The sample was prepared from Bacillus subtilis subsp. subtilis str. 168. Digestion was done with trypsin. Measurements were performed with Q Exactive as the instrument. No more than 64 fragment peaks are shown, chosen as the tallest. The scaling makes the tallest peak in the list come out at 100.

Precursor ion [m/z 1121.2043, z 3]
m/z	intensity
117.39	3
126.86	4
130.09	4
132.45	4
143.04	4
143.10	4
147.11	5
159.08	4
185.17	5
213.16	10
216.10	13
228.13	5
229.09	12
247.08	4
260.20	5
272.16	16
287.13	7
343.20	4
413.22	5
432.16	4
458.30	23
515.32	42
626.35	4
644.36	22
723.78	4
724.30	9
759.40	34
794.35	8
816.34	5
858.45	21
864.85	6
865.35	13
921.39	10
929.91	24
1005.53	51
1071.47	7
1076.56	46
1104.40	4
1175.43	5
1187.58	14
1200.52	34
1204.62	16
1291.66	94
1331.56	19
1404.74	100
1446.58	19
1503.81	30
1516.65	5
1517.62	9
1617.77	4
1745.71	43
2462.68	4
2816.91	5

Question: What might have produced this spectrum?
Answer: SAIANAEHNYEMDANNLVISQAFVDEGPTLK
Confidence: 99%

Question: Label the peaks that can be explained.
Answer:
* 130.09 = y1-NH3
* 147.11 = y1
* 159.08 = b2
* 185.17 = internal LV-CO
* 213.16 = internal LV
* 216.10 = internal SQ
* 228.13 = internal NL
* 229.09 = internal NN
* 247.08 = internal MD
* 260.20 = y2
* 272.16 = b3
* 287.13 = internal SQA
* 343.20 = b4
* 413.22 = internal ANNL
* 458.30 = y4
* 515.32 = y5
* 626.35 = y6-H2O
* 644.36 = y6
* 759.40 = y7
* 816.34 = b15++
* 858.45 = y8
* 864.85 = b16-NH3++
* 921.39 = b17-NH3++
* 929.91 = b17++
* 1005.53 = y9
* 1071.47 = b10
* 1076.56 = y10
* 1187.58 = y11-NH3
* 1200.52 = b11
* 1204.62 = y11
* 1291.66 = y12
* 1331.56 = b12
* 1404.74 = y13
* 1446.58 = b13
* 1503.81 = y14
* 1517.62 = b14
* 1745.71 = b16

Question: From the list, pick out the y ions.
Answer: y1, y2, y4, y5, y6, y7, y8, y9, y10, y11, y12, y13 and y14.

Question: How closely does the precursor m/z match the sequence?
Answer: Theory gives m/z 1121.2050; the error is then -0.6 ppm.